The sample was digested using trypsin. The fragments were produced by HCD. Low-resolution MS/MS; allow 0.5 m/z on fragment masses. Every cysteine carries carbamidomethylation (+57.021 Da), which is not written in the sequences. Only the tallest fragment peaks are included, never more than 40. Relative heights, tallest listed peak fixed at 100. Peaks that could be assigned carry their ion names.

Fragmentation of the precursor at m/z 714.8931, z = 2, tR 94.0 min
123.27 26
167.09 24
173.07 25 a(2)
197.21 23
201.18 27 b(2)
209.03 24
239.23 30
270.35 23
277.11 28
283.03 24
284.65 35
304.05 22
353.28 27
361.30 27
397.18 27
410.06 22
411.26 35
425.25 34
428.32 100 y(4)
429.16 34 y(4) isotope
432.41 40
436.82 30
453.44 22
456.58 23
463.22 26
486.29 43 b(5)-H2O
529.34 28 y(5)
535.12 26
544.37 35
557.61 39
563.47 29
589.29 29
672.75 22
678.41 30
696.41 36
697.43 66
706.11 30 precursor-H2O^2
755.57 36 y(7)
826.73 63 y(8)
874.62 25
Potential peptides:
1. EAGDMVALLTPIAK (high, 90%)
Molecular formula: C63H109N15O20S; Theoretical neutral mass: 1427.7694 Da; Error: +1.6 ppm; Matched intensity: 30%; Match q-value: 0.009; Taxon: Deinococcus radiodurans; Order not fixed by the main ion series: E1-A2, G3-V6, P11-K14